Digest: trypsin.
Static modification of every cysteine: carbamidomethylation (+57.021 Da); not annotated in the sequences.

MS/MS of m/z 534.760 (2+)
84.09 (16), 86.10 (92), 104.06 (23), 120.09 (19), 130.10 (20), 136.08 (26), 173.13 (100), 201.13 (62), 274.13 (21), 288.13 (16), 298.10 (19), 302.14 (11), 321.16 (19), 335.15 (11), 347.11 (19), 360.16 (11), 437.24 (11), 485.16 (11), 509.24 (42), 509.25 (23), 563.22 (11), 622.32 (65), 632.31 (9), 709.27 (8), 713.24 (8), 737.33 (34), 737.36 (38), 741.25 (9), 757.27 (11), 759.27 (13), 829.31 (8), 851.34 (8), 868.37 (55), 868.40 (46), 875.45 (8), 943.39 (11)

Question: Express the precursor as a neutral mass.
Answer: 1067.505 Da, which is the difference m/z − 1.00728 multiplied by 2.

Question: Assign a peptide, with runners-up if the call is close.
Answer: SLMDLGNYR 99%

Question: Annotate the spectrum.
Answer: 509.25 [y4]; 622.32 [y5]; 737.36 [y6]; 868.40 [y7]; 201.13 [b2]; 321.16 [y2-NH3]; 851.34 [y7-NH3]; 173.13 [a2]; 360.16 [int(LMD)]

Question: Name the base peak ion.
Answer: The peak at m/z 173.13 is a2: the first 2 residues (SL), charge 1+, minus CO.

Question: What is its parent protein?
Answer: Small ribosomal subunit protein uS13 (rpsM, P56020, Helicobacter pylori), residues 80 to 88.

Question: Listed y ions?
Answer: y4, y5, y6 and y7.

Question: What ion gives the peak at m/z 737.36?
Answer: The signal at m/z 737.36 corresponds to y6, namely the last 6 residues (DLGNYR), charge 1+.